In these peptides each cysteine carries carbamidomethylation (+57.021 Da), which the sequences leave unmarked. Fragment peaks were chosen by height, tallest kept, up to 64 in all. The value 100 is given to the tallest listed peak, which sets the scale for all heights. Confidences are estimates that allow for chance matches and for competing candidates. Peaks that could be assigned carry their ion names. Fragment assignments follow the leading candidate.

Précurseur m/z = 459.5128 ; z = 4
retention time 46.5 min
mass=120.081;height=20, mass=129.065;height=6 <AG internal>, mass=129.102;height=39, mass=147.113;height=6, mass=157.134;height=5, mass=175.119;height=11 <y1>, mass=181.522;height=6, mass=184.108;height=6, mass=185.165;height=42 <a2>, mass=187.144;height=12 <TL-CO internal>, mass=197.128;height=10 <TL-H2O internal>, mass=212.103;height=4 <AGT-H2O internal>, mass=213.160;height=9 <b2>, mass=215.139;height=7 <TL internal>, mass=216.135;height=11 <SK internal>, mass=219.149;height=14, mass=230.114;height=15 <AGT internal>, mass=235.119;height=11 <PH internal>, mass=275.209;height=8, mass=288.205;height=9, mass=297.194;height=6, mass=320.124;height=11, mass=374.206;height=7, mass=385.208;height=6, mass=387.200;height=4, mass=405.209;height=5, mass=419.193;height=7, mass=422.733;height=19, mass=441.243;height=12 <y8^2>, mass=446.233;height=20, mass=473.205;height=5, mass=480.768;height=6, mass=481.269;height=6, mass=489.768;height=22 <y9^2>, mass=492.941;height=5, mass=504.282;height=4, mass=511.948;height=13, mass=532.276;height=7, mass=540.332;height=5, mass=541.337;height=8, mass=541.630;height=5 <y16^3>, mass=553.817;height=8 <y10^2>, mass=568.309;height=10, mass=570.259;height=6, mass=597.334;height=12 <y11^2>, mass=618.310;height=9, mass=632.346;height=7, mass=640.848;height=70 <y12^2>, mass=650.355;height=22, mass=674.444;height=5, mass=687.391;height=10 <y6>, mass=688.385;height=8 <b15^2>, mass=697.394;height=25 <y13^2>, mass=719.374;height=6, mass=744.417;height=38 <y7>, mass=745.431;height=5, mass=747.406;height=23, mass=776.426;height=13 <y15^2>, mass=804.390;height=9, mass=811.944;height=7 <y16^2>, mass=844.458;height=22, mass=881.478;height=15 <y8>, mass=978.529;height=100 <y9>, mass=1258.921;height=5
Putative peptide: VIAGTLSSKPHGGGLWVR (prob. 0.99)
Modifications: none; Error: +0.4 ppm; Cleavages seen: 12 of 17; Organism: Toxoplasma gondii; Observed mass: 1834.022 Da; Stretches of unproven order: V1-I2, G4-T5, G13-L15, W16-V17

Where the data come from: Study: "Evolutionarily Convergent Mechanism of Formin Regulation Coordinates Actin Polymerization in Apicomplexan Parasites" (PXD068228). The biological material was derived from Toxoplasma gondii ME49. Experimental condition: strain: ME49; extract: in-gel tryptic digest. The protein sample was treated with trypsin for digestion. Measured on Orbitrap Eclipse.